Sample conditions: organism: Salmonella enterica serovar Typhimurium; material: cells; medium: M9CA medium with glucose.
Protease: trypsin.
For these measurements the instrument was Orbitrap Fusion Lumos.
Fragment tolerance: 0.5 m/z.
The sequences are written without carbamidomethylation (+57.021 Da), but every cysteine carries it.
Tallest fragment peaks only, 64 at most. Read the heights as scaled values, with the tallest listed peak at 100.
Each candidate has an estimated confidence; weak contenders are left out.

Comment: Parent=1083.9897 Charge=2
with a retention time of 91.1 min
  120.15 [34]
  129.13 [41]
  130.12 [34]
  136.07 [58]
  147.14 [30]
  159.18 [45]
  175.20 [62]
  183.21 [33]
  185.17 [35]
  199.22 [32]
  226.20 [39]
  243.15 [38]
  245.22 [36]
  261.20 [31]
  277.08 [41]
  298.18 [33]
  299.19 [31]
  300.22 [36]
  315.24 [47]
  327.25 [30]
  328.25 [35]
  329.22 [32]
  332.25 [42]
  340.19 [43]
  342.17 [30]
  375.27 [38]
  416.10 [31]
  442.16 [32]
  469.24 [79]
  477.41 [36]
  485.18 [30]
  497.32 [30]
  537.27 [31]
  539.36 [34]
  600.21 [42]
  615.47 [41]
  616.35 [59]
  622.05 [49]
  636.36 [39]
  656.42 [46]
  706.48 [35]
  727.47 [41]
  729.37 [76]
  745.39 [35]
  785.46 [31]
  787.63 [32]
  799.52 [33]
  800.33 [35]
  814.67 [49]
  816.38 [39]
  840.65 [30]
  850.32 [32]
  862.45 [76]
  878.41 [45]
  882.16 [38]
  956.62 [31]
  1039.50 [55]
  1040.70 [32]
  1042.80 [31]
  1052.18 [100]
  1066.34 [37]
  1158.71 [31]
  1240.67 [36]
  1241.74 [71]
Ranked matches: {"(pyro)-QDLEM(ox)EALTFKPEDWGMK": "50%", "(pyro)-QDLEMEALTFKPEDWGM(ox)K": "40%"}
Precursor neutral mass: 2165.965 Da
Matched peaks, assuming the first: 120.15 [Imm-F] | 129.13 [y1-18] | 147.14 [y1] | 159.18 [Imm-W] | 199.22 [a2] | 340.19 [b3] | 469.24 [b4] | 616.35 [b5] | 636.36 [y5] | 745.39 [b6] | 816.38 [b7] | 862.45 [y7]